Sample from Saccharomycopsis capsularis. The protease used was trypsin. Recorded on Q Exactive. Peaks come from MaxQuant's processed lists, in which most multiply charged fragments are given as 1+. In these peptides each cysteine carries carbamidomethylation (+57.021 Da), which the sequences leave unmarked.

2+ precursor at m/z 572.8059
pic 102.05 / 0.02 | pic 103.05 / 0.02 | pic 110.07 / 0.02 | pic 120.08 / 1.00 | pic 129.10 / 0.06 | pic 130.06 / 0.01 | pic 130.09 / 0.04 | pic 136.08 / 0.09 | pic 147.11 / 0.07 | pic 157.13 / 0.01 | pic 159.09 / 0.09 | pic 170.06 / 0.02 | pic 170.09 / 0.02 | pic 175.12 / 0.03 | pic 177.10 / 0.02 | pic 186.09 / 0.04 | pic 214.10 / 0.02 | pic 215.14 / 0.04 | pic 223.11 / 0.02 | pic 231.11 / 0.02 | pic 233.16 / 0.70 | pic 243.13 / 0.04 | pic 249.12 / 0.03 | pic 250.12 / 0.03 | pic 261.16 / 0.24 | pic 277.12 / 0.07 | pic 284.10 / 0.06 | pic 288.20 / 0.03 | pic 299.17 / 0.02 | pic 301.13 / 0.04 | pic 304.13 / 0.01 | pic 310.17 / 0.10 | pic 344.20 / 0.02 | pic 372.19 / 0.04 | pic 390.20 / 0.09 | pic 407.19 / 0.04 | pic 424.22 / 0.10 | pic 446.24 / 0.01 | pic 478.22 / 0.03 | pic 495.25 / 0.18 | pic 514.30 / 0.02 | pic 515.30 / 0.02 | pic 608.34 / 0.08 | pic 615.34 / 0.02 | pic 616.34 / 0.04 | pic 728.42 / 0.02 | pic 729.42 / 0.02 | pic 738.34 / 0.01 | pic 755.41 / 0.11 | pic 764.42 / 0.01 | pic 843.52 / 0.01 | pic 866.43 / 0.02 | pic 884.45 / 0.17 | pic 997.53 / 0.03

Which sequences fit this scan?
FLEFIANYK
Probability correct: 99%
Alternatives: none

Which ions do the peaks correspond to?
mz,ion
102.05,immonium E
120.08,immonium F
129.10,y1-H2O
130.09,y1-NH3
136.08,immonium Y
147.11,y1
186.09,internal AN
215.14,internal LE-CO
233.16,a2
243.13,internal LE
249.12,internal EF-CO
261.16,b2
277.12,internal EF
299.17,internal IAN
310.17,y2
372.19,b3-H2O
390.20,b3
407.19,y3-NH3
424.22,y3
446.24,internal FIAN
478.22,y4-NH3
495.25,y4
608.34,y5
755.41,y6
866.43,y7-H2O
884.45,y7
997.53,y8

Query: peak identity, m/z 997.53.
At m/z 997.53: y8, corresponding to the last 8 residues (LEFIANYK), charge 1+.

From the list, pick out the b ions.
b2 and b3.